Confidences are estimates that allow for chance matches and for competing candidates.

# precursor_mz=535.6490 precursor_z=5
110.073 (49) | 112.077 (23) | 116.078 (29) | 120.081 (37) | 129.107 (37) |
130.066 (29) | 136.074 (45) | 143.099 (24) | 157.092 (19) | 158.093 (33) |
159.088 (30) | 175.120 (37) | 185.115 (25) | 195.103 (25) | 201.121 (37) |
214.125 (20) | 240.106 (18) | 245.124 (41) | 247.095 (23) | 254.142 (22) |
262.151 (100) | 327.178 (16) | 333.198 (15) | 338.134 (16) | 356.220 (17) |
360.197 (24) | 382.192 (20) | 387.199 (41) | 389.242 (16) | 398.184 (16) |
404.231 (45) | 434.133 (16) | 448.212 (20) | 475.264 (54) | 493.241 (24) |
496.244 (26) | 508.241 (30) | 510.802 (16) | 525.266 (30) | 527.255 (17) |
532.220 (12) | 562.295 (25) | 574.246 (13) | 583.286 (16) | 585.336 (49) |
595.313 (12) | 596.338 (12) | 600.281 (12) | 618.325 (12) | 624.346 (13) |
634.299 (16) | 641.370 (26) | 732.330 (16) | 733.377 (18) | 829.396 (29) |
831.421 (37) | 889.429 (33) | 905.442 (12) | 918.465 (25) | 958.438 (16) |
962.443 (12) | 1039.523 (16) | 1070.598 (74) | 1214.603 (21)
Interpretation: GGVTSGLSHLHADMYELDNDSAAASR
P(correct): 60%
Annotation: 175.120: y1 | 262.151: y2 | 404.231: y4 | 475.264: y5 | 562.295: y6 | 158.093: y1-NH3 | 245.124: y2-NH3 | 387.199: y4-NH3 | 1214.603: b13-H2O | 110.073: immonium H | 136.074: immonium Y

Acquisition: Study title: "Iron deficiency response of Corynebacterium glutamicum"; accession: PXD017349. Material from Corynebacterium glutamicum ATCC 13032 was analysed. Conditions of this sample: strain: ATCC 13032; genotype: wild type; material: cells; medium: glucose minimal medium; time: late exponential phase; treatment: regular iron; dose: 36 µM iron. The digesting enzyme was trypsin. Data were collected on TripleTOF 6600.